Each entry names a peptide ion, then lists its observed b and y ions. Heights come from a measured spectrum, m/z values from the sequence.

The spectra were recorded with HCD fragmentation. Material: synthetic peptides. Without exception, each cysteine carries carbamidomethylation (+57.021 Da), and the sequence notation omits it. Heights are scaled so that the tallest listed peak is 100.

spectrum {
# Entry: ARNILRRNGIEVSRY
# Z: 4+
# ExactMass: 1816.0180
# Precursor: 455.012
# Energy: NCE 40
|MZ|RA|annotation|
|---:|---:|---:|
|182.081|45|y1|
|228.146|8|b2|
|294.191|12|b7(3+)|
|332.205|3|b8(3+)|
|338.182|8|y2|
|342.188|27|b3|
|351.213|13|b9(3+)|
|362.732|4|b6(2+)|
|388.907|4|b10(3+)|
|425.214|63|y3|
|431.921|40|b11(3+)|
|440.783|6|b7(2+)|
|455.272|100|b4|
|464.944|6|b12(3+)|
|493.955|13|b13(3+)|
|497.805|4|b8(2+)|
|524.283|53|y4|
|526.315|27|b9(2+)|
|530.634|14|y13(3+)|
|547.291|4|y9(2+)|
|568.357|9|b5|
|647.379|5|b11(2+)|
|653.325|45|y5|
|740.429|3|b13(2+)|
|766.409|3|y6|
|823.431|4|y7|
}

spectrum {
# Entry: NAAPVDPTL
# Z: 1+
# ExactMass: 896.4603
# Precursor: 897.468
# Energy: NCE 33
|MZ|RA|annotation|
|---:|---:|---:|
|186.087|45|b2|
|233.150|22|y2|
|257.124|38|b3|
|330.202|100|y3|
|354.177|9|b4|
|445.229|48|y4|
|453.246|3|b5|
|544.298|1|y5|
|568.273|3|b6|
|641.350|60|y6|
|712.388|10|y7|
}

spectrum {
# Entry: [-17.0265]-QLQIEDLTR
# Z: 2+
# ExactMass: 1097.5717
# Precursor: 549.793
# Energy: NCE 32
|MZ|RA|annotation|
|---:|---:|---:|
|175.119|12|y1|
|225.123|23|b2|
|276.167|13|y2|
|353.182|100|b3|
|389.251|21|y3|
|466.266|6|b4|
|504.278|37|y4|
|595.309|1|b5|
|633.320|96|y5|
|746.404|57|y6|
|874.463|2|y7|
}

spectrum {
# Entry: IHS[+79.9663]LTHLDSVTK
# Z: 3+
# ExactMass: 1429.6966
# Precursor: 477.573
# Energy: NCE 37
|MZ|RA|annotation|
|---:|---:|---:|
|147.113|100|y1|
|248.160|78|y2|
|251.150|71|b2|
|347.229|12|y3|
|385.173|21|b6(2+)|
|400.219|16|y7(2+)|
|418.149|8|b3|
|434.261|59|y4|
|450.743|12|y8(2+)|
|499.229|17|b8(2+)|
|542.745|8|b9(2+)|
|549.288|39|y5|
|632.280|5|b5|
|662.372|38|y6|
|799.431|12|y7|
|900.479|8|y8|
}

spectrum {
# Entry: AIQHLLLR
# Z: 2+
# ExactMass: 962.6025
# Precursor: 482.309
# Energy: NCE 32
|MZ|RA|annotation|
|---:|---:|---:|
|175.119|33|y1|
|185.128|26|b2|
|288.203|20|y2|
|313.187|9|b3|
|326.219|40|y5(2+)|
|390.248|14|y6(2+)|
|401.287|41|y3|
|446.790|13|y7(2+)|
|450.246|8|b4|
|514.371|67|y4|
|563.330|9|b5|
|651.430|100|y5|
|676.414|4|b6|
|779.489|65|y6|
|789.498|2|b7|
|892.573|1|y7|
}